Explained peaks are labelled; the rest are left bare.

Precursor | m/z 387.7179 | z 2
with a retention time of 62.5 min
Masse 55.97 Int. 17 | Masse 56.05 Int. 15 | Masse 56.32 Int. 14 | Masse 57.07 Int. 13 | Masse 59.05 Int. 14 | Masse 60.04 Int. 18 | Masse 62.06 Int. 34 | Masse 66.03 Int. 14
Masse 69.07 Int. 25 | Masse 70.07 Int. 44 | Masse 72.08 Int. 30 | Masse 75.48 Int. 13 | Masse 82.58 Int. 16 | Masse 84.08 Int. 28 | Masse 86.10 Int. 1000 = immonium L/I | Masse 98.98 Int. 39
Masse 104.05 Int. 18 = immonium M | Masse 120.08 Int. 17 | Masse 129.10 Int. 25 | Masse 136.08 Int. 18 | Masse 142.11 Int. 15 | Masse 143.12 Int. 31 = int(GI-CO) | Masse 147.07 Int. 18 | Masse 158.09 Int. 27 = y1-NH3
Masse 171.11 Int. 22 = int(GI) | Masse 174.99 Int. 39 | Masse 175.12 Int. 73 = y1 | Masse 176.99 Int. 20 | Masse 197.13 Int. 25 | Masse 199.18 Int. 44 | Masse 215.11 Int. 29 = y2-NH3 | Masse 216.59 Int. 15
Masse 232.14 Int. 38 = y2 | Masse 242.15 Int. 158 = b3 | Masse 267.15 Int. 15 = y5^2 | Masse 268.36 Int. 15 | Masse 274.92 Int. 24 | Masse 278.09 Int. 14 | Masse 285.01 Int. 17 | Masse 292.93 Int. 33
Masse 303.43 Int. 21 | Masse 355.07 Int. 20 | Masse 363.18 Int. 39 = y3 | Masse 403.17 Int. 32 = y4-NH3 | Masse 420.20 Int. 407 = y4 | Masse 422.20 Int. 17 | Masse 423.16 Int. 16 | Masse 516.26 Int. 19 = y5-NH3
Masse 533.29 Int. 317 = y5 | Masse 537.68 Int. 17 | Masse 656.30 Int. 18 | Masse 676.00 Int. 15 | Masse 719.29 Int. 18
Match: AGILGMGR
Assignment confidence: very high, 99%
PTMs: none | Chemical formula: C32H59N11O9S | Calculated monoisotopic mass: 773.4218 Da | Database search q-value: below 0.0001 | Protein: Beta-ketoacyl-[acyl-carrier-protein] synthase III (fabH, A0ABM5LV42)

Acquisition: The analysed material came from Bacillus atrophaeus ATCC 9372. Sample conditions: strain: ATCC 9372; material: spores; extract: SDS-PAGE single band, trypsin digest. Proteins were digested with trypsin. Analysis was carried out on Q Exactive HF.